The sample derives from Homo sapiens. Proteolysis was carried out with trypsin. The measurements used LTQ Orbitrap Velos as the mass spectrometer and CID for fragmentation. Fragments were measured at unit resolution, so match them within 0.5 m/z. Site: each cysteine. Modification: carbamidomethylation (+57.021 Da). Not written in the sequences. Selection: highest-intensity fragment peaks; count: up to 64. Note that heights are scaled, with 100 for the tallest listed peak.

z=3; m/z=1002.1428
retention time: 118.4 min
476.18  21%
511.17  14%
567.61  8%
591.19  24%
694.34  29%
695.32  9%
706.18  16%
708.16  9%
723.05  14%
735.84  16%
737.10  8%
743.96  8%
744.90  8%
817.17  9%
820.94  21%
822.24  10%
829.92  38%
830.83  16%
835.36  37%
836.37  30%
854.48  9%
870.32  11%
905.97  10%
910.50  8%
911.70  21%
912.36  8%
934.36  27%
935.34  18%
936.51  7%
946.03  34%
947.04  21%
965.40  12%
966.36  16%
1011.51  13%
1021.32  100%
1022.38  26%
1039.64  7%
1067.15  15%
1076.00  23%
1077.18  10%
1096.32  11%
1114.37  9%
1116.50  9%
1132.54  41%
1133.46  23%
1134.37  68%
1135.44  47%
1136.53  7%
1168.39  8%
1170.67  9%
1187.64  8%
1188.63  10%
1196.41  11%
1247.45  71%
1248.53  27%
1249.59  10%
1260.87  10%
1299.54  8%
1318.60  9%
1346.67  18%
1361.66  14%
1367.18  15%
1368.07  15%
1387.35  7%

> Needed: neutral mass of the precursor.
With 1.00728 as the proton mass, (m/z − 1.00728) × 3 = 3003.407 Da.

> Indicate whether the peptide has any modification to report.
Yes. To be listed: a heavy SILAC label on R27.

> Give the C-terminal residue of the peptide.
Arginine (R)

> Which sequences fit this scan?
LGTPDEQLEMANCQAVILSVEDDTGHR[+6.0201]
Estimated probability: 0.99

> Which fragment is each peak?
476.18 = y4, 591.19 = y5, 706.18 = y6, 835.36 = y7, 934.36 = y8, 1021.32 = y9, 511.17 = y9++, 1134.37 = y10, 567.61 = y10++, 1247.45 = y11, 1346.67 = y12, 910.50 = y16++, 946.03 = y17++, 1011.51 = y18++, 1076.00 = y19++, 1132.54 = y20++, 1196.41 = y21++, 1260.87 = y22++, 1318.60 = y23++, 1367.18 = y24++, 854.48 = b8, 1114.37 = b10, 1299.54 = b12, 829.92 = b15++, 1187.64 = y21-H2O++, 965.40 = b9-H2O, 966.36 = b9-NH3, 1168.39 = b11-NH3, 820.94 = b15-H2O++, 870.32 = b16-H2O++, 935.34 = y8 iso1, 1022.38 = y9 iso1, 1135.44 = y10 iso1, 1248.53 = y11 iso1

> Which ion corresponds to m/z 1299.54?
m/z 1299.54, ion b12, the first 12 residues (LGTPDEQLEMAN), charge 1+.

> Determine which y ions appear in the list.
y4, y5, y6, y7, y8, y9, y10, y11, y12, y16, y17, y18, y19, y20, y21, y22, y23 and y24.